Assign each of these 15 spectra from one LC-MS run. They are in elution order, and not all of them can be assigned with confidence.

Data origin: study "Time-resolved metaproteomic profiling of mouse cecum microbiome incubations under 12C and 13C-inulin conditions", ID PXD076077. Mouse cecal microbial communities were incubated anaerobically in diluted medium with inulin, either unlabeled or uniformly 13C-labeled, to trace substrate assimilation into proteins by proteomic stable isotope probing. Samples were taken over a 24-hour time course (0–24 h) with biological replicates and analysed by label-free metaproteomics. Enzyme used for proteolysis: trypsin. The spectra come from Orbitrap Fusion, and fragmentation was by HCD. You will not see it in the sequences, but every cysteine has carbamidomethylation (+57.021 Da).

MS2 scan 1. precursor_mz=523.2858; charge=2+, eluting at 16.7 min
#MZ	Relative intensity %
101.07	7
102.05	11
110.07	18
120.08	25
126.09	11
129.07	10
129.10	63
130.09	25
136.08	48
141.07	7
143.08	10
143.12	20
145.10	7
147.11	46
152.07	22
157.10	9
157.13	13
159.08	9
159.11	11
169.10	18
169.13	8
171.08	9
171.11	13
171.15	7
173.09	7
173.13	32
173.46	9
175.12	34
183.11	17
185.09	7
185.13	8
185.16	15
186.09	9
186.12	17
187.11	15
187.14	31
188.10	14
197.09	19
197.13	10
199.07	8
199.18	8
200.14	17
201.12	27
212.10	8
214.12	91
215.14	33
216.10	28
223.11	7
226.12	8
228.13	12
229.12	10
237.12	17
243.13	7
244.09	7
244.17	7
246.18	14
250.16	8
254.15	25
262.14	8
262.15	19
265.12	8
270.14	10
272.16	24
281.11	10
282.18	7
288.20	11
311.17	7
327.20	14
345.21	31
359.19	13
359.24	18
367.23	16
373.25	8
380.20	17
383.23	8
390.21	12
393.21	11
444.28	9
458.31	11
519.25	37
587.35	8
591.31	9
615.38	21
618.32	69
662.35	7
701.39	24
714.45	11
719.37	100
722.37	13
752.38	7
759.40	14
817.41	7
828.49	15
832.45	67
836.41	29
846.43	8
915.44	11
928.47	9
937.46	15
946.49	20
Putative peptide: VNLTVENTR (85%)
PTMs: none; Elemental formula: C43H76N14O16; Monoisotopic mass: 1044.5564 Da; Share of listed intensity explained: 27%; Precursor neutral mass: 1044.557 Da
Fragment assignments: 719.37 [y6], 214.12 [b2], 618.32 [y5], 832.45 [y7], 519.25 [y4], 175.12 [y1], 946.49 [y8], 197.09 [b2-NH3], 186.12 [a2], 327.20 [b3], 390.21 [y3], 102.05 [imm E]

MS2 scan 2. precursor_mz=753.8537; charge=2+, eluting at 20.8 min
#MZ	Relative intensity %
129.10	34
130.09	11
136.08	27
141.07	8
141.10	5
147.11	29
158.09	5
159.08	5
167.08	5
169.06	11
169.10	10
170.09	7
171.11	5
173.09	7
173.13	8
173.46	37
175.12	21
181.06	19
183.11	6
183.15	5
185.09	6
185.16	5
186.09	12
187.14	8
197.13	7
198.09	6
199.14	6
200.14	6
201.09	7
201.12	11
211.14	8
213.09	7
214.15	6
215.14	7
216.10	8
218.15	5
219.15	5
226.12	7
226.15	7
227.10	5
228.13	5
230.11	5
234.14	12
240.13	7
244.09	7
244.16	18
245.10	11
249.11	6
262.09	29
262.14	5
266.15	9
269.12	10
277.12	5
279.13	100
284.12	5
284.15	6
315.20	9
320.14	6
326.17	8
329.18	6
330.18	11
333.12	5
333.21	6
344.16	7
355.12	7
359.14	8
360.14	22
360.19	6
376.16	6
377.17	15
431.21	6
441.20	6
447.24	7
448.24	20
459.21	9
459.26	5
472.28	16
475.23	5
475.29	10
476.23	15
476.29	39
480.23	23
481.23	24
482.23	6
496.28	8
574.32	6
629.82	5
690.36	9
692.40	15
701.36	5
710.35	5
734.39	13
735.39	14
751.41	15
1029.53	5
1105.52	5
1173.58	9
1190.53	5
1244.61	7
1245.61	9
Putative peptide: NM(+15.99)AGSSSYPVYVSK picked at isotope +1 (99%)
PTMs: oxidation on M2; Elemental formula: C65H100N16O23S; Monoisotopic mass: 1504.6868 Da; Share of listed intensity explained: 21%; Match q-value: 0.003; Precursor neutral mass: 1505.693 Da (M+1 peak)
Fragment assignments: 129.10 [y1-H2O], 147.11 [y1], 262.09 [b2], 136.08 [imm Y], 692.40 [y6], 234.14 [y2], 130.09 [y1-NH3], 269.12 [b3-CH4SO], 1173.58 [y11], 1245.61 [y12 isotope], 315.20 [y3-H2O], 496.28 [y4], 1244.61 [y12], 198.09 [b2-CH4SO], 333.21 [y3], 1029.53 [y9], 333.12 [b3]

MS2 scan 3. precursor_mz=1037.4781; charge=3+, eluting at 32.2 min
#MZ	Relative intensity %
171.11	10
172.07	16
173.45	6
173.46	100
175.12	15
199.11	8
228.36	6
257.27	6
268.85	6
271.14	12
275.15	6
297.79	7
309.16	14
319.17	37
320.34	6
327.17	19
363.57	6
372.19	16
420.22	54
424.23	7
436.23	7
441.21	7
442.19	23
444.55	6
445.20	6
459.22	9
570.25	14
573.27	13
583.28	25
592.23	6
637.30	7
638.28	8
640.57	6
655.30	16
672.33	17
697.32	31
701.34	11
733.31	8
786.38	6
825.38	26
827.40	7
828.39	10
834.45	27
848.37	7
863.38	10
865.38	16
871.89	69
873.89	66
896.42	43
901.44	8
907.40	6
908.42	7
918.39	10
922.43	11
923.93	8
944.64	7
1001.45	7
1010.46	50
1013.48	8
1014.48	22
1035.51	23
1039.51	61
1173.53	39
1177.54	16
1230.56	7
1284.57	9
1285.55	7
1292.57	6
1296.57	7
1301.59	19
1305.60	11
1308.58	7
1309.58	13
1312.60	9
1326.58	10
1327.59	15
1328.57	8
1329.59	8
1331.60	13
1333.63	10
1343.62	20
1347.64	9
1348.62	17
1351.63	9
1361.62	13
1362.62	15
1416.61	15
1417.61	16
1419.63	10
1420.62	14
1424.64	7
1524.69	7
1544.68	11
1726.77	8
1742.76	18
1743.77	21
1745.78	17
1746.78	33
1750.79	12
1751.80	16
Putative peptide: LDAPM(+15.99)VYLSTDYVFDGQGTTPWEPDFK picked at isotope +2 (60%)
Precursor neutral mass: 3109.412 Da (M+2 peak)
Fragment assignments: 1746.78 [b15], 1177.54 [y10], 1362.62 [y12], 1305.60 [y11], 901.44 [b8-H2O]

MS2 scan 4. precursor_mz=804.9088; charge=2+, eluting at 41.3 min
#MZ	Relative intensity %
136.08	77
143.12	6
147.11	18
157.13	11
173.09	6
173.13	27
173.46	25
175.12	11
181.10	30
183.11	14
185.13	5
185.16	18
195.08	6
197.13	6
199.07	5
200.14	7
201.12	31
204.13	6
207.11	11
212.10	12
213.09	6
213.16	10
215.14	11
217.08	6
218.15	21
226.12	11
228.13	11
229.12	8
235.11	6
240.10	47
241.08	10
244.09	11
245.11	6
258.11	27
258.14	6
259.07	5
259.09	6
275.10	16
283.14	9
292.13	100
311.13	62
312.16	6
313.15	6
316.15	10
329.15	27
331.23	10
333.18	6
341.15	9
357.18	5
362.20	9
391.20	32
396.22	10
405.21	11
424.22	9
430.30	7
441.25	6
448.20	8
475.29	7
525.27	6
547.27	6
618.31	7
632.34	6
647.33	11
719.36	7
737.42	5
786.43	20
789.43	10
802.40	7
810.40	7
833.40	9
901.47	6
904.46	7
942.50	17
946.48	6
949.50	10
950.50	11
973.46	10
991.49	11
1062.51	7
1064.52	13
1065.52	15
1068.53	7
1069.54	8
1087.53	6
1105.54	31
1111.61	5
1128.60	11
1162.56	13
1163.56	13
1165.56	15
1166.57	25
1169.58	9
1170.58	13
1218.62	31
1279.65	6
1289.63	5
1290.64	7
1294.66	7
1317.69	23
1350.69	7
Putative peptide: EQATTDLKTAVDDAK picked at isotope +3 (99%)
PTMs: none; Elemental formula: C66H112N18O28; Monoisotopic mass: 1604.7893 Da; Share of listed intensity explained: 21%; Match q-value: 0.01; Precursor neutral mass: 1607.803 Da (M+3 peak)
Fragment assignments: 311.13 [b3-H2O], 240.10 [b2-H2O], 201.12 [y2-NH3], 329.15 [b3], 258.11 [b2], 218.15 [y2], 147.11 [y1], 241.08 [b2-NH3], 316.15 [y3-NH3], 448.20 [y4], 200.14 [y2-H2O], 719.36 [y7], 618.31 [y6], 547.27 [y5], 333.18 [y3]
Apparently also in the isolation window: YQLINSDTEDVLAK, charge 2, m/z 804.91; its peaks: 292.13 [b2], 331.23 [y3], 405.21 [b3], 430.30 [y4], 632.34 [b5], 1317.69 [y12]

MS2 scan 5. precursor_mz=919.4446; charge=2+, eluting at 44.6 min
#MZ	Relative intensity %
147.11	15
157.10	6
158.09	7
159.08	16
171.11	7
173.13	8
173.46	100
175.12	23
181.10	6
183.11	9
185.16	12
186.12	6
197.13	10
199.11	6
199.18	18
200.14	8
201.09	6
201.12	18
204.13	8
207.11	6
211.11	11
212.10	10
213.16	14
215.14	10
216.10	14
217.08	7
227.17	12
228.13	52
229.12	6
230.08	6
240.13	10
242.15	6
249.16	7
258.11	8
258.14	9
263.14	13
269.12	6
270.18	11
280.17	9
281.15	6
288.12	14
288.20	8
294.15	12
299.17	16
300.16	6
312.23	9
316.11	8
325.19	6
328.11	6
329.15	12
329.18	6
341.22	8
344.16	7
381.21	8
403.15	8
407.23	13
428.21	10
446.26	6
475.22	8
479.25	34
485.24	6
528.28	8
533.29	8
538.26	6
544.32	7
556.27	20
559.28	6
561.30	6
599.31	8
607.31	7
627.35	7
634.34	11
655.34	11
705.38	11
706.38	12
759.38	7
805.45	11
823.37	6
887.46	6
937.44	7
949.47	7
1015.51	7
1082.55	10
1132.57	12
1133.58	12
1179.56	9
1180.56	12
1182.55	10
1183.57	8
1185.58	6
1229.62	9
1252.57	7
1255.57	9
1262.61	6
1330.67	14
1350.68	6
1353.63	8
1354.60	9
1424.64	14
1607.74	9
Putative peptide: VQAEDITEDNIAEIM(+15.99)K picked at isotope +3 (99%)
PTMs: oxidation on M15; Elemental formula: C76H127N19O31S; Monoisotopic mass: 1833.8666 Da; Share of listed intensity explained: 17%; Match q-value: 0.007; Precursor neutral mass: 1836.875 Da (M+3 peak)
Fragment assignments: 228.13 [b2], 299.17 [b3], 147.11 [y1], 407.23 [y3], 1180.56 [y10 isotope], 294.15 [y2], 211.11 [b2-NH3], 428.21 [b4], 1179.56 [y10], 1607.74 [y14], 200.14 [a2], 607.31 [y5], 949.47 [y8]

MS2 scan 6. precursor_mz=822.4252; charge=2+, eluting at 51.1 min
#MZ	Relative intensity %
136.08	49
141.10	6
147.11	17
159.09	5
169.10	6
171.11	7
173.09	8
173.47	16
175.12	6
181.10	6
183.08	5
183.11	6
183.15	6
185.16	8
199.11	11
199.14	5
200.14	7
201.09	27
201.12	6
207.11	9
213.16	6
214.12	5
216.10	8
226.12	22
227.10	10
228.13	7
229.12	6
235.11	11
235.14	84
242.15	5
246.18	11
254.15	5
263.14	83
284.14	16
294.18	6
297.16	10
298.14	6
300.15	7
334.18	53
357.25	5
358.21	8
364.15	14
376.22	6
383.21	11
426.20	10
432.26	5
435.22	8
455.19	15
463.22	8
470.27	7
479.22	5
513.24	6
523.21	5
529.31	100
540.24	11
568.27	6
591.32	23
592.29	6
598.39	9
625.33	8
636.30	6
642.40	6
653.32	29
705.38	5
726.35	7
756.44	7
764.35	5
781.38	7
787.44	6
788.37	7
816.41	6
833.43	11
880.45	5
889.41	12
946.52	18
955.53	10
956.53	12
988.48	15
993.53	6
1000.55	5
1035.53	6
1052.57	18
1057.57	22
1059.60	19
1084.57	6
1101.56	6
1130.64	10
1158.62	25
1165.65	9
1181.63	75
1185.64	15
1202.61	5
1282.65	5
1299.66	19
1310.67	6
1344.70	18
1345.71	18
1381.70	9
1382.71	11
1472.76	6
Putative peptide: VYAEPQ(+0.98)AQNIPWVK (75%); VYAEPQAQ(+0.98)NIPWVK (20%)
Too few site-determining ions to place the modification firmly.
Precursor neutral mass: 1642.836 Da
Fragment assignments under the best match: 529.31 [y4], 235.14 [a2], 263.14 [b2], 1181.63 [y10], 334.18 [b3], 136.08 [imm Y], 653.32 [int. PQ(+0.98)AQNI], 201.09 [int. AE], 591.32 [y10++], 147.11 [y1], 284.14 [int. PW], 364.15 [int. YAE], 246.18 [y2], 540.24 [int. PQ(+0.98)AQN], 235.11 [int. YA], 1382.71 [y12 isotope], 199.11 [int. EP-CO], 383.21 [int. PWV], 227.10 [int. EP], 426.20 [int. PQ(+0.98)AQ], 955.53 [y8], 1381.70 [y12], 207.11 [int. YA-CO], 173.09 [int. AE-CO], 463.22 [b4], 435.22 [a4], 756.44 [y6], 228.13 [int. NI], 200.14 [int. NI-CO], 1084.57 [y9], 298.14 [int. AEP], 642.40 [y5], 1310.67 [y11], 432.26 [y3], 183.08 [int. AE-H2O], 159.09 [imm W]

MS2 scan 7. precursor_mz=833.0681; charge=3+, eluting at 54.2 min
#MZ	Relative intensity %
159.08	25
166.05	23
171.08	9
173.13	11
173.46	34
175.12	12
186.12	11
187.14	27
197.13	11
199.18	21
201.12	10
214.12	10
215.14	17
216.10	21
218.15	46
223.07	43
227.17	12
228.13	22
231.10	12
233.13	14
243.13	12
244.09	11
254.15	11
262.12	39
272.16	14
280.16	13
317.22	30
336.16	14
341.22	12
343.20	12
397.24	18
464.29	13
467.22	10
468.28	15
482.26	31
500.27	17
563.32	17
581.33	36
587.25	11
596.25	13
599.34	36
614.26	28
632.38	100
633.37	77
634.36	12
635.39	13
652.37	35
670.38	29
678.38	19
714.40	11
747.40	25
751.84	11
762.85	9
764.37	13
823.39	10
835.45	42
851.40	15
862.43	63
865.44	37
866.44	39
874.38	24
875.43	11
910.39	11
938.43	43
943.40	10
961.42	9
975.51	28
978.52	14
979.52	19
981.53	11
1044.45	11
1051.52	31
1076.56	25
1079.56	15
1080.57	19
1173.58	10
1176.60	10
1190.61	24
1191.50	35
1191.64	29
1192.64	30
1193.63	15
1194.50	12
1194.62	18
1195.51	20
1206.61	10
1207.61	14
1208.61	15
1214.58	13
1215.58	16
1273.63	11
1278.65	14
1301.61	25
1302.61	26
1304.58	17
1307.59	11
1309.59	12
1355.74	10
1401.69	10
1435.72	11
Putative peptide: ITHDM(+15.99)PYSTELNTLDDPAFVAK picked at isotope +3 (99%)
PTMs: oxidation on M5; Elemental formula: C110H168N26O38S; Monoisotopic mass: 2493.1734 Da; Share of listed intensity explained: 29%; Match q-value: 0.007; Precursor neutral mass: 2496.182 Da (M+3 peak)
Fragment assignments: 632.38 [y6], 862.43 [y8], 218.15 [y2], 1191.50 [b10], 317.22 [y3], 975.51 [y9], 614.26 [b5], 187.14 [a2], 1076.56 [y10], 747.40 [y7], 1190.61 [y11], 874.38 [b7], 215.14 [b2], 1304.58 [b11], 464.29 [y4], 596.25 [b10++], 587.25 [b10-H2O++], 1044.45 [b9-H2O], 197.13 [b2-H2O], 1173.58 [y11-NH3], 943.40 [b8-H2O], 201.12 [y2-NH3], 467.22 [b4]

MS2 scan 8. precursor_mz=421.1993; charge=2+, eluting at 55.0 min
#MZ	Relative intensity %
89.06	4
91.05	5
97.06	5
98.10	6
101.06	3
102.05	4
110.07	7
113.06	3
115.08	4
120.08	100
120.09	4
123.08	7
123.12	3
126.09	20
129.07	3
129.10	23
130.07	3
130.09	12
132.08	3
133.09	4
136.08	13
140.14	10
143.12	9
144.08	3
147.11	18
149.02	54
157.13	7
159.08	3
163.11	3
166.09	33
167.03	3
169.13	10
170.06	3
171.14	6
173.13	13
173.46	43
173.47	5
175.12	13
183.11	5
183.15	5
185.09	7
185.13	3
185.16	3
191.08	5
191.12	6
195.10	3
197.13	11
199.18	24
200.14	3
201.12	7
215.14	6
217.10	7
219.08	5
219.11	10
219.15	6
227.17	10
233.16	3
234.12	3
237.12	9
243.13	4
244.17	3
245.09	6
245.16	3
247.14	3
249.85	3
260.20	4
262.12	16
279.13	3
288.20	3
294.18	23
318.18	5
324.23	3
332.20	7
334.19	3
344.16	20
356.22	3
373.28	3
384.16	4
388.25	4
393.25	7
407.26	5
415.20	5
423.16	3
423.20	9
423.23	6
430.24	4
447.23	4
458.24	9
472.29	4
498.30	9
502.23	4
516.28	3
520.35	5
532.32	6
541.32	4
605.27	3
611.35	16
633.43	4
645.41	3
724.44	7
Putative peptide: FNPVM(+15.99)AF (30%)
Precursor neutral mass: 840.384 Da
Fragment assignments: 120.08 [imm F], 166.09 [y1], 344.16 [int. PVM(+15.99)], 262.12 [b2], 219.11 [y2-H2O], 458.24 [b4], 237.12 [y2], 245.09 [b2-NH3], 415.20 [int. PVM(+15.99)A], 430.24 [a4], 384.16 [y3], 516.28 [y5-CH4SO], 234.12 [a2], 605.27 [b5]

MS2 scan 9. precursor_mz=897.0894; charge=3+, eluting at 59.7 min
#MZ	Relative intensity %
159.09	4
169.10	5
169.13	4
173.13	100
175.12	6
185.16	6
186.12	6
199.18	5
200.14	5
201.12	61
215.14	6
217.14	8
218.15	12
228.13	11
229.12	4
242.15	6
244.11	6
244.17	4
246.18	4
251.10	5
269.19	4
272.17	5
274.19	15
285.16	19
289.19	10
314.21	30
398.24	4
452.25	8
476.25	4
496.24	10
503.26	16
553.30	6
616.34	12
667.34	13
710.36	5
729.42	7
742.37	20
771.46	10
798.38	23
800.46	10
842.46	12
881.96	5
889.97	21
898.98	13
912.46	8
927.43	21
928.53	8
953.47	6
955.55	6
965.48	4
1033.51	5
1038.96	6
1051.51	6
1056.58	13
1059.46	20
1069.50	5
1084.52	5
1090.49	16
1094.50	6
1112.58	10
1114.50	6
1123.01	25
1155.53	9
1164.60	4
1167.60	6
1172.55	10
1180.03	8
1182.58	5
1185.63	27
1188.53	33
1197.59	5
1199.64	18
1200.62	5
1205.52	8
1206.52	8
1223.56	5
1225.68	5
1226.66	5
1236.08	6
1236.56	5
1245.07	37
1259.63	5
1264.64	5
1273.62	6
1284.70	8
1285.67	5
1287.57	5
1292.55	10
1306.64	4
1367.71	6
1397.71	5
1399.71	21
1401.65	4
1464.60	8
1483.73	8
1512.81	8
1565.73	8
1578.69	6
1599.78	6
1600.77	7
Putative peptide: no confident match
Precursor neutral mass: 2688.246 Da

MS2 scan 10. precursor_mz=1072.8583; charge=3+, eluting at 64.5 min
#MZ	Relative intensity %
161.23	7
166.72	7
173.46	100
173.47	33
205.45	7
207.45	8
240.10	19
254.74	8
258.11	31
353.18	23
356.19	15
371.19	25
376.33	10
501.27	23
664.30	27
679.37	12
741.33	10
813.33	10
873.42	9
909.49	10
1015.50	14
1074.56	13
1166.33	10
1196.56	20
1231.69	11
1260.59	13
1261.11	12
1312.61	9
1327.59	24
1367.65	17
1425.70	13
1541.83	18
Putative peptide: EQLLNVQGLILSGGHDVDPHNYGEEPEQK picked at isotope +1 (60%)
Precursor neutral mass: 3215.553 Da (M+1 peak)
Fragment assignments: 258.11 [b2], 664.30 [y11++], 371.19 [b3], 1327.59 [y11], 353.18 [b3-H2O], 501.27 [y4], 240.10 [b2-H2O], 1541.83 [b15-H2O], 679.37 [b6-H2O]

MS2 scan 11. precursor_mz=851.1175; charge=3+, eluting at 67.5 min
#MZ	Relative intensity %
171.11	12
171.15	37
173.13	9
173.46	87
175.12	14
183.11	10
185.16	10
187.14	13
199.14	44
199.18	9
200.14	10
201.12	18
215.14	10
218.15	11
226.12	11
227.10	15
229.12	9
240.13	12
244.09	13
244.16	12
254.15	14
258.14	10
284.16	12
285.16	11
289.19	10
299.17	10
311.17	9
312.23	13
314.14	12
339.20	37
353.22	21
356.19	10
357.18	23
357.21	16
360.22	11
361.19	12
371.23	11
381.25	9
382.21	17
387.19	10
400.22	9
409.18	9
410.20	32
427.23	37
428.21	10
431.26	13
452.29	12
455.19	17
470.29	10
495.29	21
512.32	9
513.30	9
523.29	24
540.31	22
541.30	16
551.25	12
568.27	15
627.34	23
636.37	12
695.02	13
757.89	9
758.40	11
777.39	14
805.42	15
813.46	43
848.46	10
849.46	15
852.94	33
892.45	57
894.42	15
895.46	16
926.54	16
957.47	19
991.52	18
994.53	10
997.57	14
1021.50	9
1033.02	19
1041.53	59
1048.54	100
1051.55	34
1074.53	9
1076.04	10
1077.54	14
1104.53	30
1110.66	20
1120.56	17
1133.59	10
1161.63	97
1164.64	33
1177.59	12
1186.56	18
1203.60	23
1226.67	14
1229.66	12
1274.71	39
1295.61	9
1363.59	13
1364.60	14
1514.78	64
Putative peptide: VVISAPAGNDLPTIVFNTN(+0.98)HETLK (45%); VVISAPAGNDLPTIVFN(+0.98)TNHETLK (45%)
Too few site-determining ions to place the modification firmly.
Precursor neutral mass: 2550.331 Da
Fragment assignments under the best match: 1514.78 [y13], 1041.53 [y19++], 199.14 [b2], 171.15 [a2], 1104.53 [y9], 1203.60 [y10], 627.34 [y5], 1033.02 [y19-NH3++], 957.47 [y8], 1120.56 [y21++], 455.19 [int. PAGND], 568.27 [int. PAGNDL], 805.42 [y14-H2O++], 312.23 [b3], 452.29 [b5-H2O], 240.13 [int. APA], 361.19 [int. VFN], 371.23 [int. VISA], 226.12 [int. PAG], 758.40 [y13++ isotope], 360.22 [int. IVF], 470.29 [b5], 381.25 [b4-H2O], 757.89 [y13++]

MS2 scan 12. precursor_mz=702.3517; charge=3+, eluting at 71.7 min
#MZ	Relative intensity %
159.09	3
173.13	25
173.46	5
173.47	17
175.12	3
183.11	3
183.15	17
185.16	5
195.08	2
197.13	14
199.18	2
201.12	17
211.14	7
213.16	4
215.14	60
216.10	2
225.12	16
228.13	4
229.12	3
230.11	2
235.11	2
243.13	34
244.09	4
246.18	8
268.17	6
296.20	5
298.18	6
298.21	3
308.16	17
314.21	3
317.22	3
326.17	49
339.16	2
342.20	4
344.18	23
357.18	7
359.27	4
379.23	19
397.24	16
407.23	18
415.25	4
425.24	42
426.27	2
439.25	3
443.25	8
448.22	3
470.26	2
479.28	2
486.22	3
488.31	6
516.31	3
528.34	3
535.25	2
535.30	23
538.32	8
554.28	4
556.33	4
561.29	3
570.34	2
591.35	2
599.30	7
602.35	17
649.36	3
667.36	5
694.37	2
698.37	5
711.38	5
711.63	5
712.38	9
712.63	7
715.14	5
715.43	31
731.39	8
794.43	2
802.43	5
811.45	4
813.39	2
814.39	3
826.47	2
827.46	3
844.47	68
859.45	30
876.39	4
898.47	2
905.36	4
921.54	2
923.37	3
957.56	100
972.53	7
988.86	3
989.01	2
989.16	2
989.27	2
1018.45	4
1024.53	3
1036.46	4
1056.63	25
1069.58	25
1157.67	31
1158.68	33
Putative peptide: SQTAFSEDGLPIGAGLEDLGK (50%); TQSAFSEDGLPIGAGLEDLGK (40%)
More than one sequence is compatible with the scan.
Precursor neutral mass: 2104.033 Da
Fragment assignments under the best match: 859.45 [y9], 1069.58 [y11], 535.30 [y11++], 731.39 [y7], 972.53 [y10], 802.43 [y8], 905.36 [b9-H2O], 1018.45 [b10-H2O], 1036.46 [b10], 317.22 [y3], 923.37 [b9], 561.29 [y5], 535.25 [b5], 216.10 [b2]

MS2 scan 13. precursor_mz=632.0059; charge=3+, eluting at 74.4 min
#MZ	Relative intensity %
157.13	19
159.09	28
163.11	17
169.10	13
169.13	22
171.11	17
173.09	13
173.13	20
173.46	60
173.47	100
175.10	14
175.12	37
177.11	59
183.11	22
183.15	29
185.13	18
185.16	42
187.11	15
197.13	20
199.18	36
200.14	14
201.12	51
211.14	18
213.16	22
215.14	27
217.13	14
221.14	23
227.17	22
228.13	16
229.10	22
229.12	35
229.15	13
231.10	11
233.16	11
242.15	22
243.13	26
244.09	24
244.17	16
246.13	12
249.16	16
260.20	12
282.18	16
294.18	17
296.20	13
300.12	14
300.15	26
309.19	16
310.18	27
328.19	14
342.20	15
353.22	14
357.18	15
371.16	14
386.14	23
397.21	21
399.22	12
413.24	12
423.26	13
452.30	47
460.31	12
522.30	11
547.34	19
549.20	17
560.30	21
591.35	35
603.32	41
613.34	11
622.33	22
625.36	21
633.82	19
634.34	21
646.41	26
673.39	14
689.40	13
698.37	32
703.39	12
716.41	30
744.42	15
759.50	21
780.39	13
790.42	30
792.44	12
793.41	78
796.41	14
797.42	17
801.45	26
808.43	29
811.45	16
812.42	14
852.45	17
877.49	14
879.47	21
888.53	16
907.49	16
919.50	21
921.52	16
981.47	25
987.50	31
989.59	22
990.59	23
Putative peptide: VQELLDIVGMPSDAIYK picked at isotope +3 (70%)
Precursor neutral mass: 1892.996 Da (M+3 peak)
Fragment assignments: 793.41 [y7], 698.37 [b6], 310.18 [y2], 981.47 [y9], 397.21 [y7++], 228.13 [b2], 811.45 [b7], 357.18 [b3], 200.14 [a2], 423.26 [y3]

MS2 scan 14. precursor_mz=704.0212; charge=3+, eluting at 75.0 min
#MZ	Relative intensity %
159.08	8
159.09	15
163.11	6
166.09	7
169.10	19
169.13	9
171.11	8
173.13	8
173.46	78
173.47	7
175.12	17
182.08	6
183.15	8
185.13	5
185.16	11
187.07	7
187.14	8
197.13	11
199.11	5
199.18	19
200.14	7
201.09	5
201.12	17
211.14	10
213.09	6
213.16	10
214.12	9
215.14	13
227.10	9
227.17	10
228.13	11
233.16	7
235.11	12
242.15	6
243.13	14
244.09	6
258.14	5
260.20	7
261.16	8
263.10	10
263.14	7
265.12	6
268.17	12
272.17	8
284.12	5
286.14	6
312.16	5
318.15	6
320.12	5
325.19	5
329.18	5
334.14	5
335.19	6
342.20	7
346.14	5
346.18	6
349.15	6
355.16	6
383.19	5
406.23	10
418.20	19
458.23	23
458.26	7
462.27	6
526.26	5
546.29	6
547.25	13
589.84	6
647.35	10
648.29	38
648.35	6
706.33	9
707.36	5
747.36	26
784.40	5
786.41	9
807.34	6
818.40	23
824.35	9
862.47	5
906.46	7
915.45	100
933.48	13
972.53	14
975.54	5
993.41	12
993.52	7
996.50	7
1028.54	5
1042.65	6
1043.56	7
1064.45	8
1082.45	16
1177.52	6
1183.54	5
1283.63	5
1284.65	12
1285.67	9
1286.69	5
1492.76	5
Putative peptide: EADYTMLLEAGPEIAVASTK picked at isotope +1 (65%)
Precursor neutral mass: 2109.042 Da (M+1 peak)
Fragment assignments: 972.53 [y10], 406.23 [y4], 824.35 [b7], 458.26 [y9++], 1043.56 [y11], 335.19 [y3], 201.09 [b2]

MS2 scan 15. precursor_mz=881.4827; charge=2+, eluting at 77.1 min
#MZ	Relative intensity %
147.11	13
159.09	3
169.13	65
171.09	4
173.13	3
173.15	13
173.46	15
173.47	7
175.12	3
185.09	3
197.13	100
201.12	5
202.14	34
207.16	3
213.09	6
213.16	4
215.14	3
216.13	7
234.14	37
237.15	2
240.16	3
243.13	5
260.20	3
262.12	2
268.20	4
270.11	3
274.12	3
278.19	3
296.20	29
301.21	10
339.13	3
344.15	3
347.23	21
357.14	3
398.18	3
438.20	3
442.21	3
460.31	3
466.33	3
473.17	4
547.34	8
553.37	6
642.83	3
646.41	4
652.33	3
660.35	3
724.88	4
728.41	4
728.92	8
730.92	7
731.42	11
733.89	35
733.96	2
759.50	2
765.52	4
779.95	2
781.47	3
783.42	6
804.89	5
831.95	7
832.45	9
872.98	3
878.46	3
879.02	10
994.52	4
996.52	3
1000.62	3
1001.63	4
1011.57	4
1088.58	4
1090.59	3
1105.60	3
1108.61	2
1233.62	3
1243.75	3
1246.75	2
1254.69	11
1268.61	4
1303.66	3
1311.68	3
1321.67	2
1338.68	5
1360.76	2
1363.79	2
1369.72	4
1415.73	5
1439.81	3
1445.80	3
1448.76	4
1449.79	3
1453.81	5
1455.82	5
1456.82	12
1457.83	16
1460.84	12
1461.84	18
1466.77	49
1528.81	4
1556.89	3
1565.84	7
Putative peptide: VPVPDGSVTELVSILSK + a sodium ion in place of a proton (+21.982 Da) (site open) (90%)
Precursor neutral mass: 1760.951 Da
Fragment assignments: 197.13 [b2], 169.13 [a2], 1466.77 [y14], 234.14 [y2], 733.89 [y14++], 296.20 [b3], 347.23 [y3], 147.11 [y1], 1254.69 [y12], 832.45 [y16++ isotope], 547.34 [y5], 831.95 [y16++], 216.13 [y2-H2O], 1565.84 [y15], 783.42 [y15++], 213.09 [int. PD], 201.12 [int. VT], 1415.73 [b14], 724.88 [y14-H2O++], 213.16 [int. LV], 646.41 [y6], 268.20 [a3], 1448.76 [y14-H2O], 1369.72 [y13], 1011.57 [y9], 1528.81 [b15], 270.11 [int. PDG], 357.14 [int. PDGS], 652.33 [b7], 173.13 [int. VT-CO], 185.09 [int. PD-CO], 278.19 [b3-H2O], 460.31 [y4], 759.50 [y7]